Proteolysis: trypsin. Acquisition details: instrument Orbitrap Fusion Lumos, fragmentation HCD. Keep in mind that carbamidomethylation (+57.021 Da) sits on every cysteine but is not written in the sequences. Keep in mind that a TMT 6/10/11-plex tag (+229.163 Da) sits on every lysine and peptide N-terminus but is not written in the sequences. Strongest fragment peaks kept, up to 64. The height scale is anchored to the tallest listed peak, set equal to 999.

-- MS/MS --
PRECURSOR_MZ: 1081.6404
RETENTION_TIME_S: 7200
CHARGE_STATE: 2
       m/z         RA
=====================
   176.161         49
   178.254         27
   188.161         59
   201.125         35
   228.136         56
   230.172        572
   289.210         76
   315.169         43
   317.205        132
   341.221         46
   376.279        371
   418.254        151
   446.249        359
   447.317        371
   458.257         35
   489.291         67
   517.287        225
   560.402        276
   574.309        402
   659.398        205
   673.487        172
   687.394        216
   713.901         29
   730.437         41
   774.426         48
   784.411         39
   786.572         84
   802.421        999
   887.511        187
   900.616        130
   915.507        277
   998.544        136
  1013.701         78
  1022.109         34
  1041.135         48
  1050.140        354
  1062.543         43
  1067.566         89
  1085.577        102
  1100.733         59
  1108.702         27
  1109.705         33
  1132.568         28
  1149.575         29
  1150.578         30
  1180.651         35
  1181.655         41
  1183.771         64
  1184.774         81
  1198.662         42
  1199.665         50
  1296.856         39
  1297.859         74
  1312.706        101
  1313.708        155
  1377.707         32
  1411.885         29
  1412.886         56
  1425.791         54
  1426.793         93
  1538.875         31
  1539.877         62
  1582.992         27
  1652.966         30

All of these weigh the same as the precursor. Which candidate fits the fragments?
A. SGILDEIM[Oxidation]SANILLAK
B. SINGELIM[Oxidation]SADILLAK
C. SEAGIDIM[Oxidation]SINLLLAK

Answer: C

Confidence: 0.99
Peaks accounted for: 802.421: b(6), 230.172: intact tag, 574.309: b(4), 376.279: y(1), 447.317: y(2), 446.249: b(2), 915.507: b(7), 560.402: y(3), 517.287: b(3), 687.394: b(5), 659.398: a(5), 887.511: a(7), 673.487: y(4), 1313.708: b(11)-CH4SO 13C, 418.254: a(2), 998.544: b(8)-CH4SO, 317.205: b(1), 900.616: y(6), 1085.577: b(9)-CH4SO, 1312.706: b(11)-CH4SO, 1426.793: b(12)-CH4SO 13C, 786.572: y(5), 1184.774: y(9)-CH4SO 13C, 1013.701: y(7), 289.210: a(1), 489.291: a(3), 1183.771: y(9)-CH4SO, 1100.733: y(8), 228.136: internal IN, 1425.791: b(12)-CH4SO, 1199.665: b(10)-CH4SO 13C, 774.426: a(6), 341.221: internal INL, 315.169: internal SIN, 1062.543: b(8), 1198.662: b(10)-CH4SO, 1296.856: y(10)-CH4SO, 784.411: b(6)-H2O, 201.125: internal SI, 1538.875: b(13)-CH4SO, 1150.578: b(9) 13C, 1411.885: y(11)-CH4SO, 1149.575: b(9)